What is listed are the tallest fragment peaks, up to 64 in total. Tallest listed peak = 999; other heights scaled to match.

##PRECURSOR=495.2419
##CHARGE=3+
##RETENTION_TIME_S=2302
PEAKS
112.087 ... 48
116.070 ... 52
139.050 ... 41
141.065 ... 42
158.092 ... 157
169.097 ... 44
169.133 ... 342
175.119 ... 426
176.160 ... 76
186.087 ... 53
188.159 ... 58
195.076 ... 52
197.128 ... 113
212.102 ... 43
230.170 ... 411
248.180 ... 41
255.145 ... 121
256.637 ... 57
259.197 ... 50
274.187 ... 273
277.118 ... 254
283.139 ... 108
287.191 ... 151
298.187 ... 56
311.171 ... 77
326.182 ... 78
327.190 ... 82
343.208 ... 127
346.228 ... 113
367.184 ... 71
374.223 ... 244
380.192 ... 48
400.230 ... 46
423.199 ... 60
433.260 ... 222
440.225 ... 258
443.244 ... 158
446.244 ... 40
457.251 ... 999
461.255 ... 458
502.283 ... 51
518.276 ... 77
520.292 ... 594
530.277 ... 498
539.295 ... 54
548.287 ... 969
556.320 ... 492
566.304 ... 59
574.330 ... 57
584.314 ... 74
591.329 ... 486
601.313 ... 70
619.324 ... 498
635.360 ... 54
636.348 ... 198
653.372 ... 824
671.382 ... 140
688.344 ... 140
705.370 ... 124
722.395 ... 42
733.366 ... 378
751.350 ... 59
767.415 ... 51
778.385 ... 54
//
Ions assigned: {"175.119": "y_1 +R", "274.187": "y_2 +V", "751.350": "y_6", "287.191": "b_1 +[+229.1629]-G", "374.223": "b_2 +S", "461.255": "b_3 +S", "548.287": "b_4 +S", "619.324": "b_5 +A", "733.366": "b_6 +N", "158.092": "y_1-NH3", "343.208": "y_3-H3PO4", "457.251": "y_4-H3PO4", "556.320": "y_5-H3PO4", "653.372": "y_6-H3PO4", "327.190": "y_6-H3PO4++", "767.415": "y_7-H3PO4", "443.244": "b_3-H2O", "530.277": "b_4-H2O", "601.313": "b_5-H2O", "259.197": "a_1", "346.228": "a_2", "433.260": "a_3", "520.292": "a_4", "591.329": "a_5", "705.370": "a_6", "169.133": "internal-PV-CO", "186.087": "internal-AN", "197.128": "internal-PV", "212.102": "internal-NP", "283.139": "internal-ANP", "311.171": "internal-NPV", "112.087": "imm(R-NH3)", "230.170": "cleaved tag"}
Candidate peptides:
1) [+229.1629]-GSSSANPVNS[+79.9663]VR	99%
PTMs: a TMT 6/10/11-plex tag on the N-terminus and phosphorylation on S10
Elemental formula: C54[13C]4H100N18[15N]O24P
Theoretical neutral mass: 1482.7031 Da
Bond coverage: 8 of 11
Source protein: Kinesin-like protein KIF2C (KIF2C, Q99661)
Residues: 178-189
Protein's organism: Homo sapiens
Observed mass: 1482.704 Da

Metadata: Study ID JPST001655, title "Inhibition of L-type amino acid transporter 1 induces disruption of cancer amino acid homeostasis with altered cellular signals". Organism(s): Homo sapiens. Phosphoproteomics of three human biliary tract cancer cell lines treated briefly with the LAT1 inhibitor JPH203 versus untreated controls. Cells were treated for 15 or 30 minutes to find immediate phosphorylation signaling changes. Conditions of this sample: material: biliary tract cancer cells; strain: KKU-100; time: 30 min; extract: Fe(III)-IMAC phosphopeptide enrichment. Digestion protease: trypsin. Which instrument? Q Exactive.